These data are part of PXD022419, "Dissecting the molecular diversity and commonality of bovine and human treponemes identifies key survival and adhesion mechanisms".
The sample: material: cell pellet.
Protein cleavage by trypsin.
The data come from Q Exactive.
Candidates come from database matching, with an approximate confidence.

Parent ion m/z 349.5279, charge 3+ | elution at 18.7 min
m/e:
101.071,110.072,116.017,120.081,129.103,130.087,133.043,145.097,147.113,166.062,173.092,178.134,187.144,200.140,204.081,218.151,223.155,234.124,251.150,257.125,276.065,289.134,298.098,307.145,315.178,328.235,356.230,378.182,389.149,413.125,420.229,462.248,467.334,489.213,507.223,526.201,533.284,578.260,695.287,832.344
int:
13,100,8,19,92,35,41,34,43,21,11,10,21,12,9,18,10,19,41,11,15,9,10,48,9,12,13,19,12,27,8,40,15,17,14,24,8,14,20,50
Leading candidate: IKNIAEC(+57.02)AK, 99%
Mods: carbamidomethylation on C7
Formula: C44H79N13O14S
Calculated mass: 1045.5590 Da
Explained intensity: 35%
Cleavages seen: 6 of 8
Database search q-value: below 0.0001
Fragment ions: 129.103 is y(1)-H2O, 130.087 is y(1)-NH3, 133.043 is imm C(cam), 147.113 is y(1), 200.140 is y(2)-H2O, 218.151 is y(2), 328.235 is a(3), 356.230 is b(3), 378.182 is y(3), 489.213 is y(4)-H2O, 507.223 is y(4), 578.260 is y(5)